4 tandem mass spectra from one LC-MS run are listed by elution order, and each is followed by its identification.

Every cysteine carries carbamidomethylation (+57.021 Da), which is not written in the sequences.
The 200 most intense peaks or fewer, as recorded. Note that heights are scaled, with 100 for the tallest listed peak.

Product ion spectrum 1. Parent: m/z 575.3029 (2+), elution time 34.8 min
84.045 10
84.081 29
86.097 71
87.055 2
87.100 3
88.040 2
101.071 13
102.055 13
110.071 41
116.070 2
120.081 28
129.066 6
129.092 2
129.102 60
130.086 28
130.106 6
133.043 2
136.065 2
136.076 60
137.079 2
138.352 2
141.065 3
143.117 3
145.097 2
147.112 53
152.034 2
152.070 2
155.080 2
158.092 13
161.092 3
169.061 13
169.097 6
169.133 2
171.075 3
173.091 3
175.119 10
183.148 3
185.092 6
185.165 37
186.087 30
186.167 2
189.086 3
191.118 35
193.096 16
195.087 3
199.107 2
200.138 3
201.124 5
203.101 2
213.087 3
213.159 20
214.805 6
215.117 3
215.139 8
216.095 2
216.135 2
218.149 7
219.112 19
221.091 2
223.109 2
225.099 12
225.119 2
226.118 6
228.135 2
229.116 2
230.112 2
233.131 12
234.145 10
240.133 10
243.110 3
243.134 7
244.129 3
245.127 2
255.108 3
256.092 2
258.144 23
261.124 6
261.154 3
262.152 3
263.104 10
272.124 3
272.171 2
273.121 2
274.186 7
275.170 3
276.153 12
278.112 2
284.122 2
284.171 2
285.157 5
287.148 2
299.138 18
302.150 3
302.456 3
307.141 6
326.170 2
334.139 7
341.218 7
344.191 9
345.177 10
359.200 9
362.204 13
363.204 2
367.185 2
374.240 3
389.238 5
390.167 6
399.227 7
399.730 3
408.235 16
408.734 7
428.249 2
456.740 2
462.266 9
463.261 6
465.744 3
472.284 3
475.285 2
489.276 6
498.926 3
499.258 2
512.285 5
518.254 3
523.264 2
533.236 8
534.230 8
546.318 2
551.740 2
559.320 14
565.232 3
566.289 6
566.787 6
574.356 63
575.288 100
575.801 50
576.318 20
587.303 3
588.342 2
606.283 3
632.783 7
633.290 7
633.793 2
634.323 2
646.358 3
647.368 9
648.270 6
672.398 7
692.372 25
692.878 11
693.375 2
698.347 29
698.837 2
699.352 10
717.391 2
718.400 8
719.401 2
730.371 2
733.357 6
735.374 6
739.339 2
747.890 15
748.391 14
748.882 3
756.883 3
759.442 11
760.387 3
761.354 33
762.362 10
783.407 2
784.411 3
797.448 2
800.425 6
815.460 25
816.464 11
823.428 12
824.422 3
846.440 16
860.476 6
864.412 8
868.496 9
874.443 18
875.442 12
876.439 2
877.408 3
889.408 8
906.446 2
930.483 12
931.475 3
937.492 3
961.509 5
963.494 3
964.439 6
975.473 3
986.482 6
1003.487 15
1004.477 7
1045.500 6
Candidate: AFDPATTAVQK via the M+1 peak (95%)
Mods: none | Molecular formula: C51H81N13O17 | Theoretical neutral mass: 1147.5873 Da | Share of listed intensity explained: 27% | Backbone bonds with an ion: 8 of 10 | Protein's organism: Nasonia vitripennis | Precursor neutral mass: 1148.591 Da (M+1 peak)
Peak labels:
147.112,y1
275.170,y2
374.240,y3
546.318,y5
647.368,y6
718.400,y7
815.460,y8
408.235,y8 2+
930.483,y9
465.744,y9 2+
219.112,b2
334.139,b3
874.443,b9
129.102,y1-H2O
130.086,y1-NH3
258.144,y2-NH3
428.249,y4-NH3
797.448,y8-H2O
399.227,y8-H2O 2+
456.740,y9-H2O 2+
191.118,a2
566.289,p-NH3 2+
284.122,internal DPA
345.177,internal ATTA
84.045,immonium Q-NH3
84.081,immonium K-NH3
88.040,immonium D
101.071,immonium Q
120.081,immonium F
130.106,y1-H2O 13C
399.730,y8-H2O 2+ 13C
408.734,y8 2+ 13C
566.787,p-NH3 2+ 13C
719.401,y7 13C
816.464,y8 13C
875.442,b9 13C
876.439,b9 13C2

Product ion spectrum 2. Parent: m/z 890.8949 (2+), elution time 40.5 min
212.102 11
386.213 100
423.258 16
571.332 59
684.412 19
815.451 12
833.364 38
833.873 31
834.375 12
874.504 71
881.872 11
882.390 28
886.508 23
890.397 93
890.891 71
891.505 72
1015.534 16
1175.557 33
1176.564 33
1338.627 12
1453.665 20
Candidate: NPDDYCEAMLGKPNR via the M+1 peak (99%)
Mods: only the fixed ones | Molecular formula: C73H114N22O26S2 | Theoretical neutral mass: 1778.7716 Da | Share of listed intensity explained: 52% | Backbone bonds with an ion: 10 of 14 | Protein's organism: Nasonia vitripennis | Precursor neutral mass: 1779.775 Da (M+1 peak)
Peak labels:
386.213,y3
571.332,y5
684.412,y6
815.451,y7
1015.534,y9
1175.557,y10
1338.627,y11
1453.665,y12
833.364,y14 2+
212.102,b2
881.872,p-NH3 2+
833.873,y14 2+ 13C
834.375,y14 2+ 13C2
1176.564,y10 13C

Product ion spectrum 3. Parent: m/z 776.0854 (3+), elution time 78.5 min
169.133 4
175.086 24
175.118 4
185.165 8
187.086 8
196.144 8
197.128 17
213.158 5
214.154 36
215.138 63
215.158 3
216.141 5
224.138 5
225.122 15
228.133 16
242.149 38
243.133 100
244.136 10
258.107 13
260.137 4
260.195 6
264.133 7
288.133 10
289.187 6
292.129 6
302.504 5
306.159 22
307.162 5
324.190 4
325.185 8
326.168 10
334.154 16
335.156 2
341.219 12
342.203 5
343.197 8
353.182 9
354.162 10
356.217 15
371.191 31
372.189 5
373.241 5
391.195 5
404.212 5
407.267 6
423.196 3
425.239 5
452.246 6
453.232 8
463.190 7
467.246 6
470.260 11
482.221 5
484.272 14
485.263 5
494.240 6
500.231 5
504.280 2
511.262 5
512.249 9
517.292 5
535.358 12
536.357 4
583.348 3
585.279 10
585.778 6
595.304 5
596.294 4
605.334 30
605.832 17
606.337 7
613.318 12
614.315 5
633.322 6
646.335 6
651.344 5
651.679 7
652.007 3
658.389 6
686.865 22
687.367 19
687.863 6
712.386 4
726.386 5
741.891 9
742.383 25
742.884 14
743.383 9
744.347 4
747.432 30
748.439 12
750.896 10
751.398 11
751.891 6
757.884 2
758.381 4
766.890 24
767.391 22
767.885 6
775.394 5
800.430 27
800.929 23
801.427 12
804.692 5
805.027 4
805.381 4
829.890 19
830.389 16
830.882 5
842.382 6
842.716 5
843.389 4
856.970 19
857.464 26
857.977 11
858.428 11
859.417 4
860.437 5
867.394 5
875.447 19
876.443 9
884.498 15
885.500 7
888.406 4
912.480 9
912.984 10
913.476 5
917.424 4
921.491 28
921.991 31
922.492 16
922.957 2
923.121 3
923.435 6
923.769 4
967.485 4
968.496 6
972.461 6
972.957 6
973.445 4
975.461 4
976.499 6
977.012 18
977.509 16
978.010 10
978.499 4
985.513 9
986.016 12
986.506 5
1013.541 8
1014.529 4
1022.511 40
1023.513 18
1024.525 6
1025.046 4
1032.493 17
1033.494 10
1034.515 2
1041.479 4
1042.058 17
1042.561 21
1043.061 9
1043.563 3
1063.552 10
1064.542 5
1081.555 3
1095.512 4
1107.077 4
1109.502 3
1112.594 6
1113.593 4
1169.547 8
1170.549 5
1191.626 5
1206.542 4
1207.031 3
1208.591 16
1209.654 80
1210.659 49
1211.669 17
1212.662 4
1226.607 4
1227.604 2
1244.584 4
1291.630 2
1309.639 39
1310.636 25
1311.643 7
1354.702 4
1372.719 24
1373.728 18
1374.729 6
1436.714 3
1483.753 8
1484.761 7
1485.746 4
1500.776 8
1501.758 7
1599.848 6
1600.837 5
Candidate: LELQELVQYPVEHPDKFLK via the M+1 peak (90%)
Mods: none | Molecular formula: C109H169N25O31 | Theoretical neutral mass: 2324.2416 Da | Share of listed intensity explained: 61% | Backbone bonds with an ion: 15 of 18 | Protein's organism: Nasonia vitripennis | Precursor neutral mass: 2325.234 Da (M+1 peak)
Peak labels:
260.195,y2
407.267,y3
535.358,y4
747.432,y6
884.498,y7
1013.541,y8
1112.594,y9
1209.654,y10
605.334,y10 2+
1372.719,y11
686.865,y11 2+
1500.776,y12
750.896,y12 2+
1599.848,y13
800.430,y13 2+
856.970,y14 2+
921.491,y15 2+
985.513,y16 2+
1042.058,y17 2+
243.133,b2
356.217,b3
484.272,b4
613.318,b5
1354.702,y11-H2O
1483.753,y12-NH3
741.891,y12-H2O 2+
742.383,y12-NH3 2+
912.480,y15-H2O 2+
977.012,y16-NH3 2+
225.122,b2-H2O
467.246,b4-NH3
595.304,b5-H2O
596.294,b5-NH3
1081.555,b18-NH3 2+
215.138,a2
169.133,internal PV-CO
185.165,internal LV-CO
197.128,internal PV
213.158,internal LV
214.154,internal LQ-CO
228.133,internal VQ
242.149,internal LQ
258.107,internal QE
264.133,internal QY-CO
292.129,internal QY
324.190,internal ELV-H2O
326.168,internal PVE
341.219,internal LVQ
342.203,internal ELV
353.182,internal ELQ-H2O
371.191,internal ELQ
391.195,internal VQY
470.260,internal QELV
500.231,internal ELQE
504.280,internal LVQY
215.158,internal LQ-CO 13C
216.141,a2 13C
244.136,b2 13C
536.357,y4 13C
605.832,y10 2+ 13C
606.337,y10 2+ 13C2
687.367,y11 2+ 13C
687.863,y11 2+ 13C2
742.884,y12-NH3 2+ 13C
743.383,y12-NH3 2+ 13C2
748.439,y6 13C
751.398,y12 2+ 13C
800.929,y13 2+ 13C
801.427,y13 2+ 13C2
857.464,y14 2+ 13C
885.500,y7 13C
912.984,y15-H2O 2+ 13C
921.991,y15 2+ 13C
922.492,y15 2+ 13C2
977.509,y16-NH3 2+ 13C
978.010,y16-NH3 2+ 13C2
986.016,y16 2+ 13C
1042.561,y17 2+ 13C
1043.061,y17 2+ 13C2
1043.563,y17 2+ 13C3
1113.593,y9 13C
1210.659,y10 13C
1211.669,y10 13C2
1212.662,y10 13C3
1373.728,y11 13C
1374.729,y11 13C2
1484.761,y12-NH3 13C

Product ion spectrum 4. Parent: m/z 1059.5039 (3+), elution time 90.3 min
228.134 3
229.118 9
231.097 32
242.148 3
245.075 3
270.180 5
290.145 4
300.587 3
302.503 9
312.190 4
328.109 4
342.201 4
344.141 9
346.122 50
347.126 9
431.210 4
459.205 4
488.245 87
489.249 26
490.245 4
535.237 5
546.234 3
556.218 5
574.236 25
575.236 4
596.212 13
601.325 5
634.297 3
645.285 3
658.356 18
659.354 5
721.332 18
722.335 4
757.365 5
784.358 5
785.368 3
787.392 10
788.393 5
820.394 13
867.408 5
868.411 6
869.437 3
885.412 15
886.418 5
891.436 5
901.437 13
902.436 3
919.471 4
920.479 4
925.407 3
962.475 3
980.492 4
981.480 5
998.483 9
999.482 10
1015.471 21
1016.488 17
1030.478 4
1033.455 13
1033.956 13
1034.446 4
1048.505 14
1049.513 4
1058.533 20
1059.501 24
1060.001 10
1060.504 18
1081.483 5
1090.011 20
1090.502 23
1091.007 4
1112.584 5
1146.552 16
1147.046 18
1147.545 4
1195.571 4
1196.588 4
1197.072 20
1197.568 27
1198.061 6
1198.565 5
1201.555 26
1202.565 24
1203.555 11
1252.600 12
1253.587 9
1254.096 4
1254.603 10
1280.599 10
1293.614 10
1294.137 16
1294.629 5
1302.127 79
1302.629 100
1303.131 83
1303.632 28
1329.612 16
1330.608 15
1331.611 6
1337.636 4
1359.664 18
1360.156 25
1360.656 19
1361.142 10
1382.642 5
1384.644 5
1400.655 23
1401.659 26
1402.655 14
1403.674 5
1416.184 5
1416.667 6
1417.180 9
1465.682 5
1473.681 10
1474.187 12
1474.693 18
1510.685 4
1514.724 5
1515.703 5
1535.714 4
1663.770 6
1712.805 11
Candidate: TEDLDPLTLLTDDAQIAQWNNEGLPTDR, carrying a sodium ion in place of a proton (+21.982 Da) at an undetermined site (90%)
Protein's organism: Nasonia vitripennis | Precursor neutral mass: 3175.490 Da
Peak labels:
290.145,y2
488.245,y4
601.325,y5
658.356,y6
787.392,y7
901.437,y8
1015.471,y9
1201.555,y10
1329.612,y11
1400.655,y12
757.365,y13 2+
1712.805,y15
1033.455,y18 2+
1090.011,y19 2+
1146.552,y20 2+
1197.072,y21 2+
1253.587,y22 2+
1302.127,y23 2+
1359.664,y24 2+
1416.184,y25 2+
1473.681,y26 2+
231.097,b2
346.122,b3
459.205,b4
574.236,b5
784.358,b7
885.412,b8
998.483,b9
1535.714,b14
1663.770,b15
1382.642,y12-H2O
1081.483,y19-NH3 2+
1293.614,y23-NH3 2+
328.109,b3-H2O
556.218,b5-H2O
867.408,b8-H2O
980.492,b9-H2O
431.210,a4
546.234,a5
1059.501,p 3+
229.118,internal DL
242.148,internal QI
245.075,internal ED
312.190,internal PLT
347.126,b3 13C
489.249,y4 13C
575.236,b5 13C
659.354,y6 13C
785.368,b7 13C
788.393,y7 13C
868.411,b8-H2O 13C
886.418,b8 13C
902.436,y8 13C
999.482,b9 13C
1033.956,y18 2+ 13C
1147.046,y20 2+ 13C
1147.545,y20 2+ 13C2
1197.568,y21 2+ 13C
1198.061,y21 2+ 13C2
1198.565,y21 2+ 13C3
1202.565,y10 13C
1254.096,y22 2+ 13C
1254.603,y22 2+ 13C2
1302.629,y23 2+ 13C
1303.131,y23 2+ 13C2
1303.632,y23 2+ 13C3
1330.608,y11 13C
1331.611,y11 13C2
1360.156,y24 2+ 13C
1360.656,y24 2+ 13C2
1401.659,y12 13C
1402.655,y12 13C2
1474.187,y26 2+ 13C
1474.693,y26 2+ 13C2

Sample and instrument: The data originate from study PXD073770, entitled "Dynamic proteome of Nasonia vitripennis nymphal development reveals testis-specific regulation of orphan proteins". Species of origin: Nasonia vitripennis. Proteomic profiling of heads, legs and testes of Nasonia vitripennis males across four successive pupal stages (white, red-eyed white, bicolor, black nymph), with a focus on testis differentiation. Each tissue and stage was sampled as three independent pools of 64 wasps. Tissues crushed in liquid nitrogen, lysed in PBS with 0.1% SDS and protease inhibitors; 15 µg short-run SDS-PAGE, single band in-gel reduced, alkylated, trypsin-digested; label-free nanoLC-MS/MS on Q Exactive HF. Cleaved with trypsin. Tandem mass spectra were obtained on Q Exactive HF.